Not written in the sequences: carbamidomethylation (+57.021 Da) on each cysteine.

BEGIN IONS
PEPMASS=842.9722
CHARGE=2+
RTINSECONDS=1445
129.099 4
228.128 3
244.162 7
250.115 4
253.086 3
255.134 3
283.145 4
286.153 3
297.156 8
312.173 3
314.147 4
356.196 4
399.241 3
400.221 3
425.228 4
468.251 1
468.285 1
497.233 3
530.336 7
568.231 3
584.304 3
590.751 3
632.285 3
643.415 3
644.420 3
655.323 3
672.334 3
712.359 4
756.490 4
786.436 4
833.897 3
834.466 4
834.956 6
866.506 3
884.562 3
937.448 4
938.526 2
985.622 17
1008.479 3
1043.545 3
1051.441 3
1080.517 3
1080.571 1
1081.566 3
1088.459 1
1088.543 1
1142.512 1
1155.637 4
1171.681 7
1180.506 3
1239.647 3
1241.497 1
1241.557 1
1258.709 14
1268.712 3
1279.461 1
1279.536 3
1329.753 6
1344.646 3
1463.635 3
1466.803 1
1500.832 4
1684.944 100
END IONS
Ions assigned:
244.162,y(2)
530.336,y(5)
643.415,y(6)
756.490,y(7)
884.562,y(8)
985.622,y(9)
1171.681,y(10)
1258.709,y(11)
1329.753,y(12)
1500.832,y(14)
786.436,y(15)(2+)
356.196,b(4)
1155.637,b(11)
497.233,b(6)-NH3
1239.647,b(12)-NH3
834.466,parent-NH3(2+)
1684.944,parent
314.147,int AGNA
Candidate: IAGNASWTQLITGKPK (99%)
Molecular formula: C76H125N21O22; Bond coverage: 11 of 15; Observed mass: 1683.930 Da

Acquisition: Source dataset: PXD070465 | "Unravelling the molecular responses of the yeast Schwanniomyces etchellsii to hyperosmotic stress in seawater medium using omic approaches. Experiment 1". Sample details: organism: Schwanniomyces etchellsii; strain: CECT 11406; material: yeast cells. Proteins were subjected to digestion with trypsin. What were the spectra measured on? TripleTOF 6600+.